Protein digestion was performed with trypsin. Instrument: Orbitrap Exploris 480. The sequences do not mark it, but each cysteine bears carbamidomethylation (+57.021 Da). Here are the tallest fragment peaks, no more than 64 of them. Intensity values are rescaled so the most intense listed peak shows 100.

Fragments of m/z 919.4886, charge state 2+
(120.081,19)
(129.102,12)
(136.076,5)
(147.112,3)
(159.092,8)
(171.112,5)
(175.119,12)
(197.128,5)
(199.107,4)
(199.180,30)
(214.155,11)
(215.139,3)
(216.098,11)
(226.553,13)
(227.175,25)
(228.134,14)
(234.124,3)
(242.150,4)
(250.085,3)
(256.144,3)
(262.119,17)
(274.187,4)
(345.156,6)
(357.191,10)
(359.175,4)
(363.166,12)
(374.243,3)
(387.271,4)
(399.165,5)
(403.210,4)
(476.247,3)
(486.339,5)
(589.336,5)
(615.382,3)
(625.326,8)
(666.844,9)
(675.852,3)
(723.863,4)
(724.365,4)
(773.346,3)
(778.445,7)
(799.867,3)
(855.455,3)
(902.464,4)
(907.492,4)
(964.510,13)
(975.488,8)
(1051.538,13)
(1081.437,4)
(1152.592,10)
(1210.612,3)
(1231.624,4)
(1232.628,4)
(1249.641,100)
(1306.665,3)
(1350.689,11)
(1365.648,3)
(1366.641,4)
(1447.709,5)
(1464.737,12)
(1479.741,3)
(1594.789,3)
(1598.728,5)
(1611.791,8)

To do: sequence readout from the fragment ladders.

Charge 2+ and m/z 919.4886 put the neutral mass of the precursor at 1836.963 Da.

From the C-terminus, the y series, with water plus one proton (19.018) as its origin:
y1 175.119: +156.101 = R
y2 274.187: +99.068 = V
y3 387.271: +113.084 = L/I
y4 486.339: +99.068 = V
y5 615.382: +129.043 = E
y6 778.445: +163.063 = Y
y7 907.492: +129.047 = E
y8 964.510: +57.018 = G
y9 1051.538: +87.028 = S
y10 1152.592: +101.054 = T
y11 1249.641: +97.049 = P
y12 1350.689: +101.048 = T
y13 1464.737: +114.048 = N
y14 1611.791: +147.054 = F
Taking the last y ion from MH+ leaves 226.18 = maybe L/I + L/I

Series: b; read from: N-terminus; start: a proton (1.007):
b2 227.175: +226.168 = maybe L/I + L/I
b3 374.243: +147.068 = F
b5 589.336: +215.093 = maybe N + T, or Q + S; order not shown

Result: [226.168]FNTPTSGEYEVLVR, incomplete where a mass is shown. Leu and Ile weigh the same, so both are written L.

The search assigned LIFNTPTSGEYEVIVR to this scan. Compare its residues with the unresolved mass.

226.168: LI, 226.168 by calculation
The peptide's calculated mass is 1836.962 Da.

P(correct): 99%
What each peak is: {"y1": 175.119, "y2": 274.187, "y3": 387.271, "y4": 486.339, "y5": 615.382, "y6": 778.445, "y7": 907.492, "y8": 964.510, "y9": 1051.538, "y10": 1152.592, "y11": 1249.641, "y11++": 625.326, "y12": 1350.689, "y12++": 675.852, "y13": 1464.737, "y14": 1611.791, "b2": 227.175, "b3": 374.243, "b5": 589.336, "y11-H2O": 1231.624, "y12-H2O++": 666.844, "y13-NH3": 1447.709, "y13-H2O++": 723.863, "a2": 199.180, "internal TP-CO": 171.112, "internal TP": 199.107, "internal NT": 216.098, "internal FN-CO": 234.124, "internal FN": 262.119, "internal FNT-H2O": 345.156, "internal FNT": 363.166, "internal IFNT": 476.247, "Imm-F": 120.081, "Imm-Y": 136.076, "y13-H2O++ M+1": 724.365, "y11-H2O M+1": 1232.628}